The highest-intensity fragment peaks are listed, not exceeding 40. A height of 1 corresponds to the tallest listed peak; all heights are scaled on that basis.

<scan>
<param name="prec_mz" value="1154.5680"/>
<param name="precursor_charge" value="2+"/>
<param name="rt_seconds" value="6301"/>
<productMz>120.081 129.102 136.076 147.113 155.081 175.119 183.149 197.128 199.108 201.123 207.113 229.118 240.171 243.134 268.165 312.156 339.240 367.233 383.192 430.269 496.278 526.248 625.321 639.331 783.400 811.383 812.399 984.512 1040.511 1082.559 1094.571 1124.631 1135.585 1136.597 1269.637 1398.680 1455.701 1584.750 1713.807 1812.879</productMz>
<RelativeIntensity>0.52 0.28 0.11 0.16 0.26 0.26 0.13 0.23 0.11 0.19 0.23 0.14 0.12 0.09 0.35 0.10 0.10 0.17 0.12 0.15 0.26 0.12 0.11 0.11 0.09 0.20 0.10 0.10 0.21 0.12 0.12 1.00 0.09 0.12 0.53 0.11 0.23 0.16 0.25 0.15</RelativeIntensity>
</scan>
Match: N(deam)LPGLVQ(deam)EGEPFSEEATLFTK
Conf.: 0.85
Theoretical neutral mass: 2307.1158 Da
Precursor error: +2.4 ppm
Intensity explained: 49%
Protein: Staphylococcal nuclease domain-containing protein 1 (SND1, Q7KZF4)
Residues: 566-586
Measured neutral mass: 2307.121 Da
Order not shown by the fragments: N1-L2, P3-G4, P11-T20
Peak annotations: 120.08 = imm F | 129.10 = y1-H2O | 147.11 = y1 | 201.12 = a2 | 229.12 = b2 | 268.17 = internal LPG | 367.23 = internal PGLV | 383.19 = b4 | 496.28 = b5 | 625.32 = internal PGLVQ(deam)E | 1040.51 = y19(2+) | 1269.64 = y11 | 1398.68 = y12 | 1455.70 = y13 | 1584.75 = y14 | 1713.81 = y15 | 1812.88 = y16

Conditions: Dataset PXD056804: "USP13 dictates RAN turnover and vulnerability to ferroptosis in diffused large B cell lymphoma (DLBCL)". The analysed material came from Homo sapiens. Experimental condition: strain: HEK293T; material: cells; genotype: USP13 overexpression; medium: DMEM with 10% fetal bovine serum; time: 48 h after transfection. Enzyme: trypsin. Spectra from Q Exactive, fragmentation method HCD.